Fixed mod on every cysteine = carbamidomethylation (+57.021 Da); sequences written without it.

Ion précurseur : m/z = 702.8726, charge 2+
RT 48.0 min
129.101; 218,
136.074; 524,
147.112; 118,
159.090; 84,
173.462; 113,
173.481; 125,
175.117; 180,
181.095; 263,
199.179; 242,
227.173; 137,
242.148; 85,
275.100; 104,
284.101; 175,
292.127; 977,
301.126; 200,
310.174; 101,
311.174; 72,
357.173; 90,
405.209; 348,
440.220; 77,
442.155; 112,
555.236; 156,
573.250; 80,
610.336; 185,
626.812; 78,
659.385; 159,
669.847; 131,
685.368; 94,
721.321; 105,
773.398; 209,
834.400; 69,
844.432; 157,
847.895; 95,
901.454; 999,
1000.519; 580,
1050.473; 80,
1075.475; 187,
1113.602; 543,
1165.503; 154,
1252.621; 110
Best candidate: YQLVGAYGIQHR
How sure: 0.99
Formula: C64H97N19O17
Monoisotopic mass: 1403.7310 Da
Mass error: -0.2 ppm
Intensity explained: 58%
Bonds covered: 7 of 11
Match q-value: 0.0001
Source protein: Lipase maturation factor (H4Q32_021820, A0ABQ8MSD2)
Protein's organism: Labeo rohita
Precursor neutral mass: 1403.731 Da
Marked peaks: 175.117 (y1), 610.336 (y5), 773.398 (y6), 844.432 (y7), 901.454 (y8), 1000.519 (y9), 1113.602 (y10), 292.127 (b2), 405.209 (b3), 275.100 (b2-NH3), 834.400 (b8-H2O), 242.148 (int QL), 136.074 (Imm-Y)

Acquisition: Origin (species): Labeo rohita. Proteomic comparison of intestine tissue of Labeo rohita (rohu) infected with Aeromonas hydrophila versus PBS-injected controls, sampled 48 hours after challenge. Label-free discovery proteomics on four pooled samples per group, with targeted SRM validation. Protease: trypsin. MS2 spectra: HCD, acquired on Orbitrap Fusion.